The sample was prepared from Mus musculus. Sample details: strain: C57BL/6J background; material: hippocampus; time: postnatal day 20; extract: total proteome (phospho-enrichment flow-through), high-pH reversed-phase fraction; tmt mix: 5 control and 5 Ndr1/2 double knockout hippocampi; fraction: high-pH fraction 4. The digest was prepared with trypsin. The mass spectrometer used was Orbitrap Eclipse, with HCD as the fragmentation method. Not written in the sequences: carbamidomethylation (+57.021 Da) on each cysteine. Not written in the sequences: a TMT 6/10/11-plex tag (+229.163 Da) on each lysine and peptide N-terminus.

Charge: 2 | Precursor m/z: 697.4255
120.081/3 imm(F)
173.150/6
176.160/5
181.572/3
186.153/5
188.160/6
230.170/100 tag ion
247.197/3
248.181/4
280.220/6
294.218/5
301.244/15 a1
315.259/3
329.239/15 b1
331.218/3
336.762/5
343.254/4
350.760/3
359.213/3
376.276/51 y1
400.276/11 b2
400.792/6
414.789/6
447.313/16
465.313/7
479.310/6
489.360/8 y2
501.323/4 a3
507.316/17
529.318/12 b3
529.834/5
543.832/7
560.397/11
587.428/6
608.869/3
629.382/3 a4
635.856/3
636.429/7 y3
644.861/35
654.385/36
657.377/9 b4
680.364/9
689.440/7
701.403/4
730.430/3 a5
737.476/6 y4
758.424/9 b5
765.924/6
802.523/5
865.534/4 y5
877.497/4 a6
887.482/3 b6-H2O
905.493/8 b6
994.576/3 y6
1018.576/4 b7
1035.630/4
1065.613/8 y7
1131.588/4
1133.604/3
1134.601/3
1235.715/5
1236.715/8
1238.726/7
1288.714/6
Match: VAEQTFIK - confident, 99%
Theoretical neutral mass: 1392.8382 Da
Intensity explained: 49%
Backbone bonds with an ion: 7 of 7
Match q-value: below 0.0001
From protein: SH3-containing GRB2-like protein 3-interacting protein 1 (Sgip1, Q8VD37)
Order not fixed by the main ion series: none
Probable co-eluting peptide: KLQEESDLELAK/3 at m/z 697.41, with y2 447.313, y3 560.397, y4 689.440, y5 802.523, b7 1288.714